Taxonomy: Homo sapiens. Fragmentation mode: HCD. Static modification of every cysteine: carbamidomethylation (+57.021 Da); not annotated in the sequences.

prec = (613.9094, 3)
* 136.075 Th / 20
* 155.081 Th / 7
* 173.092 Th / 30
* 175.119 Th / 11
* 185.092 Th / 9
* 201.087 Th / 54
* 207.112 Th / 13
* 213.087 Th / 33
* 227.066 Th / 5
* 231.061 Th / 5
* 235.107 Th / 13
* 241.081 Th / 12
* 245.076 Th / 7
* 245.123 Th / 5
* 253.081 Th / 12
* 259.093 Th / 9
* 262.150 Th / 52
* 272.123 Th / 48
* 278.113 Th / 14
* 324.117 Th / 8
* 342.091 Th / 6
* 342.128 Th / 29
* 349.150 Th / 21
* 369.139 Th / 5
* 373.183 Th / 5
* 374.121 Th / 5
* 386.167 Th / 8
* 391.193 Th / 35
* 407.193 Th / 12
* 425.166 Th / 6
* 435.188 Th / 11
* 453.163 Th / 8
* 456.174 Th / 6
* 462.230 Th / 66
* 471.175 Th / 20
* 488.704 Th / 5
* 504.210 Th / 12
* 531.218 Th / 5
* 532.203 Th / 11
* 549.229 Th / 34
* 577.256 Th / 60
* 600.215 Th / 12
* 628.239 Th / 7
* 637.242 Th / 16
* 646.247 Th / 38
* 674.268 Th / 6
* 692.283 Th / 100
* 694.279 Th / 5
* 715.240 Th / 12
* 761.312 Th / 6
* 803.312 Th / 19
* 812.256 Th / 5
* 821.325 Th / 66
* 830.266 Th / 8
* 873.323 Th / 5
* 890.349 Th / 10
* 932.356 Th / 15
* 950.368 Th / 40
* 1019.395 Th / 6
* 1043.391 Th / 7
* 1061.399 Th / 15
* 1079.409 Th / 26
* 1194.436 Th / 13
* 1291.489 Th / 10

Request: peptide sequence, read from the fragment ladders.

The precursor ion (m/z 613.9094, charge 3+) has a neutral mass of 1838.706 Da.

The y ions, taken from the C-terminus, build up from water plus a proton (19.018):
y1 175.119: +156.101 = R
y2 262.150: +87.031 = S
y3 391.193: +129.043 = E
y4 462.230: +71.037 = A
y5 577.256: +115.026 = D
y6 692.283: +115.027 = D
y7 821.325: +129.042 = E
y8 950.368: +129.043 = E
y9 1079.409: +129.041 = E
y10 1194.436: +115.027 = D
y11 1291.489: +97.053 = P
From the final y ion to the full peptide (MH+): 548.22 = a stretch of undetermined residues

Take a proton (1.007) as the start and read the b series from the N-terminus:
b2 201.087: +200.080 = a gap that fits A + E (order open)
b3 272.123: +71.036 = A
b4 435.188: +163.065 = Y
b5 549.229: +114.041 = N
b7 761.312: +212.083 = a gap that fits D + P (order open)
b8 890.349: +129.037 = E
b9 1019.395: +129.046 = E

The steps fix [200.080]AYNPDEEEDDAESR, where a mass stands for residues that they leave open.

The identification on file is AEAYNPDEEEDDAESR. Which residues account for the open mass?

AE weighs 200.080, for the gap of 200.080.
Whole peptide: calculated 1838.708 Da, measured 1838.706.

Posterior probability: 99%
Explained peaks: 136.075 = Y immonium, 173.092 = a2, 175.119 = y1, 185.092 = internal PD-CO, 201.087 = b2, 207.112 = internal AY-CO, 213.087 = internal PD, 227.066 = internal DE-H2O, 231.061 = internal DD, 235.107 = internal AY, 241.081 = internal EE-H2O, 245.076 = internal DE, 245.123 = y2-NH3, 259.093 = internal EE, 262.150 = y2, 272.123 = b3, 278.113 = internal YN, 324.117 = internal PDE-H2O, 342.128 = internal PDE, 349.150 = internal AYN, 373.183 = y3-H2O, 374.121 = internal DEE, 391.193 = y3, 407.193 = a4, 435.188 = b4, 456.174 = internal NPDE, 462.230 = y4, 531.218 = b5-H2O, 532.203 = b5-NH3, 549.229 = b5, 577.256 = y5, 600.215 = internal PDEEE, 637.242 = y11-H2O++, 646.247 = y11++, 674.268 = y6-H2O, 692.283 = y6, 715.240 = internal PDEEED, 761.312 = b7, 803.312 = y7-H2O, 821.325 = y7, 873.323 = b8-NH3, 890.349 = b8, 932.356 = y8-H2O, 950.368 = y8, 1019.395 = b9, 1061.399 = y9-H2O, 1079.409 = y9, 1194.436 = y10, 1291.489 = y11